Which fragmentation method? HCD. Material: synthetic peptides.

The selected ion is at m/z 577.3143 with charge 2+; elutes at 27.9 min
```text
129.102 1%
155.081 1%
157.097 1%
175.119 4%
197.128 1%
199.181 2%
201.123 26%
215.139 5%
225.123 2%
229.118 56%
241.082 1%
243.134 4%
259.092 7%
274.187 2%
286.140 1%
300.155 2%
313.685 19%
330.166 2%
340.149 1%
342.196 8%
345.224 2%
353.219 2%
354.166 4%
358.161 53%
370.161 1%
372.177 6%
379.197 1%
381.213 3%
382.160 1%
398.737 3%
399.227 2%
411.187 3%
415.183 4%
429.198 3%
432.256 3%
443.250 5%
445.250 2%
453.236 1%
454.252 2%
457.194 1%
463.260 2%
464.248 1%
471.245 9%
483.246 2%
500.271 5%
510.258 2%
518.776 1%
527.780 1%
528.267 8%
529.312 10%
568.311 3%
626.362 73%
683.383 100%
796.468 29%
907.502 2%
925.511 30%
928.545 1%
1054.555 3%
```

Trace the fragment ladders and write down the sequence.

Precursor: m/z 577.3143; charge: 2+; neutral mass: 1152.614 Da.

y series read C-terminus first; origin at water plus a proton (19.018):
y1 175.119: +156.101 = R
y2 274.187: +99.068 = V
y3 345.224: +71.037 = A
y4 432.256: +87.032 = S
y5 529.312: +97.056 = P
y6 626.362: +97.050 = P
y7 683.383: +57.021 = G
y8 796.468: +113.085 = L/I
y9 925.511: +129.043 = E
y10 1054.555: +129.044 = E
Delta mass, final y ion to intact peptide (MH+): 99.07 = V

Stepping through the b ions from the N-terminus, beginning from a proton (1.007):
b2 229.118: +228.111 = possibly D + L/I, or E + V, or M + P
b3 358.161: +129.043 = E
b4 471.245: +113.084 = L/I
b5 528.267: +57.022 = G

Calculated mass 1152.614 Da; matched peptide VEELGPPSAVR. The masses do not tell L from I, so that choice is not read from the ladders.

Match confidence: confident, 99%
Fragment annotation:
- 175.119: y1
- 274.187: y2
- 345.224: y3
- 432.256: y4
- 529.312: y5
- 626.362: y6
- 313.685: y6++
- 683.383: y7
- 342.196: y7++
- 796.468: y8
- 398.737: y8++
- 925.511: y9
- 463.260: y9++
- 1054.555: y10
- 527.780: y10++
- 229.118: b2
- 358.161: b3
- 471.245: b4
- 528.267: b5
- 907.502: y9-H2O
- 454.252: y9-H2O++
- 518.776: y10-H2O++
- 340.149: b3-H2O
- 453.236: b4-H2O
- 510.258: b5-H2O
- 201.123: a2
- 330.166: a3
- 443.250: a4
- 500.271: a5
- 568.311: precursor-H2O++
- 155.081: int GP
- 215.139: int EL-CO
- 225.123: int EL-H2O
- 241.082: int EE-H2O
- 243.134: int EL
- 259.092: int EE
- 300.155: int ELG
- 354.166: int EEL-H2O
- 372.177: int EEL
- 429.198: int EELG